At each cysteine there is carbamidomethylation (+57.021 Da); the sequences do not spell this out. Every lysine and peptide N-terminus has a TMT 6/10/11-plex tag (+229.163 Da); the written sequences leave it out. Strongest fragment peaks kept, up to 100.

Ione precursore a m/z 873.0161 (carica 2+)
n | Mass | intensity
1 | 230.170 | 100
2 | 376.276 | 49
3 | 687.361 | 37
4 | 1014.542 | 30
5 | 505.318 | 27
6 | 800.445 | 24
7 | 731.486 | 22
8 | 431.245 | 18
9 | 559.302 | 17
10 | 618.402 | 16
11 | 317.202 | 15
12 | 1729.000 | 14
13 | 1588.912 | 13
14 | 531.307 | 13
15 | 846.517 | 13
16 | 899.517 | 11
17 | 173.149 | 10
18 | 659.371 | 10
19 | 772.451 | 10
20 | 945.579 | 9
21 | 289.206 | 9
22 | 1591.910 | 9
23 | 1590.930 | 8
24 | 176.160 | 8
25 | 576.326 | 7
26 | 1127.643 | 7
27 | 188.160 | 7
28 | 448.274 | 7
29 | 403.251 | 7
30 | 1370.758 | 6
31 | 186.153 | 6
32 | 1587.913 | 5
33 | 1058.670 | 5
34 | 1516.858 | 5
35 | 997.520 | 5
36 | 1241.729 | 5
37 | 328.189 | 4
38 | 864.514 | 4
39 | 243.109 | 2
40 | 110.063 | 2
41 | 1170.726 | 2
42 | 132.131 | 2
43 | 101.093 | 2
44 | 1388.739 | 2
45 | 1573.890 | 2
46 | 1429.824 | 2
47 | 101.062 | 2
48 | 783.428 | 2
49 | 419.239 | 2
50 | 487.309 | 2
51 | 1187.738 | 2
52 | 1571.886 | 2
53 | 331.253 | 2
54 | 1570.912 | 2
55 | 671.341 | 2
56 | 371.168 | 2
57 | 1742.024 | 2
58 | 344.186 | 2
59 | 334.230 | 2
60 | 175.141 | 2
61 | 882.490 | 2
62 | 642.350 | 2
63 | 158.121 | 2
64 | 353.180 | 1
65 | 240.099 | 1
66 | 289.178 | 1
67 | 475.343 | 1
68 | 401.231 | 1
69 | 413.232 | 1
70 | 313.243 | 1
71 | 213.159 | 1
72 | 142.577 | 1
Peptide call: SNQQLVDIIEK
Match confidence: 99%
Close rivals: none in contention
PTMs: only the fixed ones; Molecular formula: C71[13C]8H135N17[15N]2O24; Precursor error: +2.3 ppm; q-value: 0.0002; Protein: Proteasome activator complex subunit 3 (PSME3, P61289); Residues: 111-121; Organism: Homo sapiens; Observed mass: 1744.018 Da; Order taken from the database: none
Assignments: 213.159 [int LV]; 230.170 [intact tag]; 243.109 [int NQ]; 289.206 [a1]; 317.202 [b1]; 328.189 [int LVD]; 371.168 [int NQQ]; 376.276 [y1]; 403.251 [a2]; 413.232 [b2-18]; 431.245 [b2]; 487.309 [y2-18]; 505.318 [y2]; 531.307 [a3]; 559.302 [b3]; 618.402 [y3]; 659.371 [a4]; 687.361 [b4]; 731.486 [y4]; 772.451 [a5]; 800.445 [b5]; 846.517 [y5]; 882.490 [b6-17]; 899.517 [b6]; 945.579 [y6]; 997.520 [b7-17]; 1014.542 [b7]; 1058.670 [y7]

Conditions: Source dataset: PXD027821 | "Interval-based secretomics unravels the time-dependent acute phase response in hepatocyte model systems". Sampled organism(s): Homo sapiens. Sample details: material: secretome (cell culture supernatant). enzyme=trypsin. MS instrument: Q Exactive.